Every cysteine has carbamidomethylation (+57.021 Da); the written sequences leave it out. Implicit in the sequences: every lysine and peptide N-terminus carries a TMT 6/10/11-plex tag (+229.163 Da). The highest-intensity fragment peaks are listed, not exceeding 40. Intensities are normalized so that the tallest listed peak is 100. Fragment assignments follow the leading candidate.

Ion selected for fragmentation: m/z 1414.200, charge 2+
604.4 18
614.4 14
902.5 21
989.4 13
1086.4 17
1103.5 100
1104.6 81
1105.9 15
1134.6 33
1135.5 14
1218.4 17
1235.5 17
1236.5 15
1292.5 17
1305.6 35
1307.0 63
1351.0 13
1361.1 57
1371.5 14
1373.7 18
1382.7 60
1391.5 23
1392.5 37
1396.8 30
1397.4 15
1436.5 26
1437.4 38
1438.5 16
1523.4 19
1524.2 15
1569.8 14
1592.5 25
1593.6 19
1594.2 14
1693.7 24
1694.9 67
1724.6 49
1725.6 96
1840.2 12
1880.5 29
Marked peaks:
| m/z | ion |
|---|---|
| 604.4 | y3+ +NNK |
| 902.5 | y6+ +GQL |
| 989.4 | y7+ +S |
| 1103.5 | y8+ +N |
| 1305.6 | y10+ +SD |
| 1436.5 | y11+ +M |
| 1693.7 | y14+ +TGV |
| 614.4 | b4+ |
| 1134.6 | b9+ |
| 1235.5 | b10+ +T |
| 1292.5 | b11+ +G |
| 1391.5 | b12+ +V |
| 1724.6 | b15+ +MSD |
| 1086.4 | y8-NH3+ |
| 1373.7 | b12-H2O+ |
| 1218.4 | y9+ or b10-NH3+ |
| 1104.6 | y8+ isotope |
| 1135.5 | b9+ isotope |
| 1236.5 | b10+ isotope |
Top candidate: N(deam)GLVSSCSVTGVMSDNSGQLNNK
Confidence: 90%
Alternative assignments: none
Modified residues: deamidation on N1
Chemical formula: C109[13C]8H197N31[15N]2O43S2
Theoretical neutral mass: 2826.3894 Da
Intensity explained: 45%
Backbone bonds with an ion: 10 of 22
Residues the ladder does not order: N1-V4, S5-V9, S14-D15, G18-L20, N21-K23

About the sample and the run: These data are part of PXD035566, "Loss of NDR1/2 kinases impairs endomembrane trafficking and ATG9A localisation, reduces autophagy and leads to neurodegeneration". Sample source (organism): Mus musculus. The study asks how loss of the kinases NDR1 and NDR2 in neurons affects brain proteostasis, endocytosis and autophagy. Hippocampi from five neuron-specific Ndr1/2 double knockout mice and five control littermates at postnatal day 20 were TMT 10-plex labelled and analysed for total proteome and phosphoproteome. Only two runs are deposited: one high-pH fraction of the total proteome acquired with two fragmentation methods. Hippocampus lysis, trypsin digestion, TMT 10-plex labelling, pooling, C18 cleanup, sequential TiO2/Fe-NTA phosphoenrichment (flow-through for total proteome), high-pH reversed-phase fractionation; DDA on Orbitrap Eclipse with HCD MS2 or SPS MS3. Sample details: strain: C57BL/6J background; material: hippocampus; time: postnatal day 20; extract: total proteome (phospho-enrichment flow-through), high-pH reversed-phase fraction; tmt mix: 5 control and 5 Ndr1/2 double knockout hippocampi; fraction: high-pH fraction 4. Protease for the digest: trypsin. Acquisition details: instrument Orbitrap Eclipse, fragmentation CID. Fragment m/z values are accurate only to about 0.5.